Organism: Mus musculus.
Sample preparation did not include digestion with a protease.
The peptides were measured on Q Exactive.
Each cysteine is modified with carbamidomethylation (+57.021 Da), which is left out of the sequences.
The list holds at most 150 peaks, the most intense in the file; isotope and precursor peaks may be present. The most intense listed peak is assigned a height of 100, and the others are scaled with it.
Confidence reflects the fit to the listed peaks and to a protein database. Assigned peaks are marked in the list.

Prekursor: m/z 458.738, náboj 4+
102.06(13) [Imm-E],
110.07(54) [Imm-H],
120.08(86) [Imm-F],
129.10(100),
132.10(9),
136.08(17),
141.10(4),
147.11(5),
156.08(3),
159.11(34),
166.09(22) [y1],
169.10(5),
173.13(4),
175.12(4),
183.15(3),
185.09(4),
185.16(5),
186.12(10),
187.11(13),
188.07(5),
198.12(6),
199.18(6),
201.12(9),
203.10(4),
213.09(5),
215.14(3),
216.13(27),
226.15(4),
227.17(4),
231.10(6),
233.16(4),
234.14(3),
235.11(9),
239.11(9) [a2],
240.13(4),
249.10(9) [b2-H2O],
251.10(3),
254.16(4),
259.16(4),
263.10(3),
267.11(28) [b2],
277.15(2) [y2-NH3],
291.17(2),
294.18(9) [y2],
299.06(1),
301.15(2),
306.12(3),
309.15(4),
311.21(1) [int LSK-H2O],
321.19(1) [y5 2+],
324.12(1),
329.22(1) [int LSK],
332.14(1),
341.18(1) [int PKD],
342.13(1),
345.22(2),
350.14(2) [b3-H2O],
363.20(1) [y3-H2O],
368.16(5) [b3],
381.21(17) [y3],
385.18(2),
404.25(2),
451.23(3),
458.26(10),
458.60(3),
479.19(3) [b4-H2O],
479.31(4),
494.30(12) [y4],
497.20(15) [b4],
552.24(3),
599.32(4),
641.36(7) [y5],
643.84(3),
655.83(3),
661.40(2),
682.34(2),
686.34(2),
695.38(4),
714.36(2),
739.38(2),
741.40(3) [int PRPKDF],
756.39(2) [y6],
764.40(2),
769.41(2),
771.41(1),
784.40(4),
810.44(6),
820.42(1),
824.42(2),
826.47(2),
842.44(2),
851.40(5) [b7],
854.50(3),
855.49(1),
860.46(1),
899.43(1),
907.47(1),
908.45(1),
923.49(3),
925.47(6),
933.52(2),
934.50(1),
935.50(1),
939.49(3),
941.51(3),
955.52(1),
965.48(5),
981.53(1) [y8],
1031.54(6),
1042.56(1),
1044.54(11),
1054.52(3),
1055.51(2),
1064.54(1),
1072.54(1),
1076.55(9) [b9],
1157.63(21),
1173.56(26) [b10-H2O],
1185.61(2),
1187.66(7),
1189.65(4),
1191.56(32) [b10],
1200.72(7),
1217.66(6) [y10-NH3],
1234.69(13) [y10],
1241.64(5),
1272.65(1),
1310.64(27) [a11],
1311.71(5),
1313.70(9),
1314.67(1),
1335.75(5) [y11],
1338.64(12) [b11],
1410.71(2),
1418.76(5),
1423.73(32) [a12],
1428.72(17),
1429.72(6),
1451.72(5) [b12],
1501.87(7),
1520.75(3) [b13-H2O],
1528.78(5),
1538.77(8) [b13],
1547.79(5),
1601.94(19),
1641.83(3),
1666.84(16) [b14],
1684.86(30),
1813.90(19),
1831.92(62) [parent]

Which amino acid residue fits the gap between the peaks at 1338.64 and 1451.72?
The peaks are 113.08 apart, matching leucine or isoleucine (L/I) with residue mass 113.08.

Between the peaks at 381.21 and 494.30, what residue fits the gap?
The peaks are 113.09 apart, matching leucine or isoleucine (L/I) with residue mass 113.08.

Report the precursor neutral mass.
1830.923 Da = 4 × (m/z − 1.00728).

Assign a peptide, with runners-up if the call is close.
HETETPRPKDFLSKF
Probability: 99%